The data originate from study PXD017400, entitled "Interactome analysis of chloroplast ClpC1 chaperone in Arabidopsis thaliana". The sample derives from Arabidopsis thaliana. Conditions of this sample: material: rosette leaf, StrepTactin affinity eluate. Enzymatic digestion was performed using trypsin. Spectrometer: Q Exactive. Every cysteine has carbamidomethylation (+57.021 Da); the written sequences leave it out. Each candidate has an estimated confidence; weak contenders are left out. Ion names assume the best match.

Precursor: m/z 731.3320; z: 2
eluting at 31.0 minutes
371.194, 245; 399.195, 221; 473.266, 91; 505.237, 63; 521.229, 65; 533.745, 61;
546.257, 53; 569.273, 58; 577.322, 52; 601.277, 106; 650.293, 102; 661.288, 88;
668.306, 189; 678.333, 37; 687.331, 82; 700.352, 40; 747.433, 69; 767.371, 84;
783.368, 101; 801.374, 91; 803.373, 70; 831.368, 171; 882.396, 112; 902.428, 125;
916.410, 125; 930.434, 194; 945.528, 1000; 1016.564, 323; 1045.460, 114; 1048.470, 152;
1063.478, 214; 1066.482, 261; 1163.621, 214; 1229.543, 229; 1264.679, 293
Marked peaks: a4 (371.194); b4 (399.195); internal-FDNK (505.237); b9²⁺ (533.745); b5 (546.257); internal-NKYY (569.273); b6 (661.288); y5 (687.331); y6-H2O (783.368); y6 (801.374); y7 (916.410); y8-H2O (1045.460); b9-H2O (1048.470); y8 (1063.478); b9 (1066.482); b10 (1229.543)
Call: SPDVFDNKYYVD 0.99
Chemical formula: C67H92N14O23 | Calculated monoisotopic mass: 1460.6460 Da | Error: +2.4 ppm | Share of listed intensity explained: 39% | Bond coverage: 6 of 11 | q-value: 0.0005 | Measured neutral mass: 1460.649 Da